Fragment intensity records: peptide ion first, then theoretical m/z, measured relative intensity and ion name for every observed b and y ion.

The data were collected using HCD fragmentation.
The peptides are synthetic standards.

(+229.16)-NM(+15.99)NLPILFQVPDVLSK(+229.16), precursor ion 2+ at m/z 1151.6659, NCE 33
x=887.540 y=100 (y6)
x=718.376 y=54 (b4)
x=675.460 y=34 (y4)
x=463.308 y=28 (y2)
x=376.276 y=22 (y1)
x=605.291 y=21 (b3)
x=576.392 y=20 (y3)
x=1584.956 y=20 (y12)
x=986.608 y=18 (y7)
x=1041.596 y=18 (b7)
x=1261.735 y=17 (y9)
x=928.512 y=16 (b6)
x=1114.667 y=13 (y8)
x=344.213 y=12 (b1)
x=1374.819 y=12 (y10)
x=1415.792 y=12 (b10)
x=1316.723 y=9 (b9)
x=491.249 y=7 (b2)
x=1188.665 y=7 (b8)
x=815.428 y=3 (b5)
x=790.487 y=2 (y5)
x=792.982 y=2 (y12++)
x=1487.903 y=1 (y11)
x=1627.872 y=1 (b12)

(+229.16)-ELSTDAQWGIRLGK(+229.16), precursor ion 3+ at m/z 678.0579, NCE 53
x=359.213 y=100 (b1)
x=775.404 y=43 (b5)
x=433.297 y=28 (y2)
x=472.297 y=28 (b2)
x=376.276 y=17 (y1)
x=559.329 y=17 (b3)
x=546.381 y=15 (y3)
x=660.377 y=6 (b4)
x=846.441 y=6 (b6)
x=974.499 y=3 (b7)
x=629.385 y=1 (y9++)
x=872.588 y=1 (y6)

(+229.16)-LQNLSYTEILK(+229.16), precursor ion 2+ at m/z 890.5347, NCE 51
x=343.254 y=100 (b1)
x=471.313 y=74 (b2)
x=585.356 y=66 (b3)
x=376.276 y=35 (y1)
x=698.440 y=16 (b4)
x=489.360 y=15 (y2)
x=785.472 y=14 (b5)
x=602.444 y=3 (y3)
x=948.535 y=3 (b6)
x=731.486 y=2 (y4)
x=1049.583 y=2 (b7)